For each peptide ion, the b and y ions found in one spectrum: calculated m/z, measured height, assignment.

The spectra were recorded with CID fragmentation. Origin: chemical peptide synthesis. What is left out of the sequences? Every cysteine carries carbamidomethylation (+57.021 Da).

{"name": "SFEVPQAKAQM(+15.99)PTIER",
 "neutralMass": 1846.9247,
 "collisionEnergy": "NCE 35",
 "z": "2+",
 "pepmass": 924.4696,
 "peaks": [[304.162, 3, "y2"], [364.150, 18, "b3"], [417.246, 2, "y3"], [444.235, 1, "b8++"], [463.219, 6, "b4"], [481.242, 1, "y8++"], [518.293, 2, "y4"], [543.783, 1, "b10++"], [545.290, 3, "y9++"], [560.271, 1, "b5"], [580.808, 5, "y10++"], [615.346, 29, "y5"], [644.838, 2, "y11++"], [688.330, 2, "b6"], [693.364, 100, "y12++"], [716.350, 1, "b13++"], [742.898, 49, "y13++"], [759.367, 12, "b7"], [762.381, 8, "y6"], [807.419, 5, "y14++"], [837.414, 2, "b15++"], [887.462, 6, "b8"], [890.440, 16, "y7"], [958.499, 9, "b9"], [961.477, 39, "y8"], [1086.558, 8, "b10"], [1089.572, 20, "y9"], [1160.609, 16, "y10"], [1233.593, 13, "b11"], [1288.668, 5, "y11"], [1330.646, 1, "b12"], [1385.721, 80, "y12"], [1431.694, 2, "b13"], [1484.789, 2, "y13"], [1544.778, 2, "b14"], [1613.832, 1, "y14"], [1673.820, 8, "b15"]]}

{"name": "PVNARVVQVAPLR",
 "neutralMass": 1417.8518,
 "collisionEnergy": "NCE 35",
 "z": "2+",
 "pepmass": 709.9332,
 "peaks": [[197.128, 1, "b2"], [288.203, 3, "y2"], [311.171, 10, "b3"], [319.193, 1, "b6++"], [342.214, 3, "y6++"], [382.208, 8, "b4"], [385.256, 28, "y3"], [432.756, 14, "b8++"], [441.282, 5, "y8++"], [456.293, 31, "y4"], [482.290, 8, "b9++"], [519.333, 6, "y9++"], [538.310, 32, "b5"], [554.851, 13, "y10++"], [555.361, 25, "y5"], [566.335, 7, "b11++"], [611.873, 12, "y11++"], [637.378, 16, "b6"], [661.407, 17, "y12++"], [683.420, 35, "y6"], [736.446, 20, "b7"], [782.488, 46, "y7"], [864.505, 24, "b8"], [881.557, 53, "y8"], [963.573, 28, "b9"], [1034.611, 100, "b10"], [1037.658, 3, "y9"], [1108.695, 1, "y10"], [1131.663, 2, "b11"], [1222.738, 1, "y11"], [1244.747, 42, "b12"]]}

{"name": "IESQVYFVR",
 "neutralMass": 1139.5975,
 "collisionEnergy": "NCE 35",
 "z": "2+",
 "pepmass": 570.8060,
 "peaks": [[175.119, 3, "y1"], [243.134, 31, "b2"], [274.187, 6, "y2"], [292.663, 1, "y4++"], [330.166, 4, "b3"], [342.197, 1, "y5++"], [406.227, 1, "y6++"], [421.256, 22, "y3"], [449.743, 7, "y7++"], [458.225, 6, "b4"], [514.264, 2, "y8++"], [557.293, 23, "b5"], [584.319, 47, "y4"], [683.388, 19, "y5"], [720.356, 10, "b6"], [811.446, 10, "y6"], [867.425, 4, "b7"], [898.478, 100, "y7"], [966.493, 7, "b8"], [1027.521, 5, "y8"]]}